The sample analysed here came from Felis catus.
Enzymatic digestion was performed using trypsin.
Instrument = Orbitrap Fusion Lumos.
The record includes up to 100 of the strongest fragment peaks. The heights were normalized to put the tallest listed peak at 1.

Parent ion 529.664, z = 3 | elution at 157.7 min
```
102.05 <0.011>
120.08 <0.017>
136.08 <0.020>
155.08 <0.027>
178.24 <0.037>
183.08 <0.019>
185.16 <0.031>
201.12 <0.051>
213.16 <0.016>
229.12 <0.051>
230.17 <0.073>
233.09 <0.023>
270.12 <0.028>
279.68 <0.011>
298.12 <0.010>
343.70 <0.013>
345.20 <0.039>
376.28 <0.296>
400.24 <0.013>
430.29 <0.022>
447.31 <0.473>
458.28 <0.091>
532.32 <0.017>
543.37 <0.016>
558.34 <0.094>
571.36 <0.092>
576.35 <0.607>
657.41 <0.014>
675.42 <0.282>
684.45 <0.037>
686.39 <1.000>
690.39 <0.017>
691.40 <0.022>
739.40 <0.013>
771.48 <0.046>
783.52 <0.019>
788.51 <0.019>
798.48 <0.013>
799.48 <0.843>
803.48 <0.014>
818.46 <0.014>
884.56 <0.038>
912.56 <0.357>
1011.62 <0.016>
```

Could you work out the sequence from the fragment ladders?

The 3+ precursor ion, m/z 529.664, has neutral mass 1585.970 Da.

y ladder from the C-terminus, baseline water + proton = 19.018:
y1 376.28: +357.26 = K(+229.16)
y2 447.31: +71.03 = A
y3 576.35: +129.04 = E
y4 675.42: +99.07 = V
y5 788.51: +113.09 = L/I
Remaining mass between the last y ion and MH+: 798.47 = residues not identified by this step

We read the b series from the N-terminus, starting from a proton (1.007):
b1 345.20: +344.19 = D with the terminal +229.16
b2 458.28: +113.08 = L/I
b3 571.36: +113.08 = L/I
b4 686.39: +115.03 = D
b5 799.48: +113.09 = L/I
b6 912.56: +113.08 = L/I
b7 1011.62: +99.06 = V
Last b ion to whole peptide (MH+, less water): 557.35 = residues not identified by this step

The matched peptide reads [+229.1629]-DLLDLLVEAK[+229.1629] and has a calculated mass of 1585.970 Da. The masses do not tell L from I, so that choice is not read from the ladders.

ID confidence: very high, 99%
Fragment assignments:
102.05	imm E
185.16	internal-LV-CO
201.12	internal-LD-CO
213.16	internal-LV
229.12	internal-LD
230.17	intact tag
279.68	y3-H2O^2
345.20	b1
376.28	y1
430.29	a2
447.31	y2
458.28	b2
543.37	a3
558.34	y3-H2O
571.36	b3
576.35	y3
657.41	y4-H2O
675.42	y4
686.39	b4
771.48	y5-NH3
788.51	y5
799.48	b5
884.56	y6-NH3
912.56	b6
1011.62	b7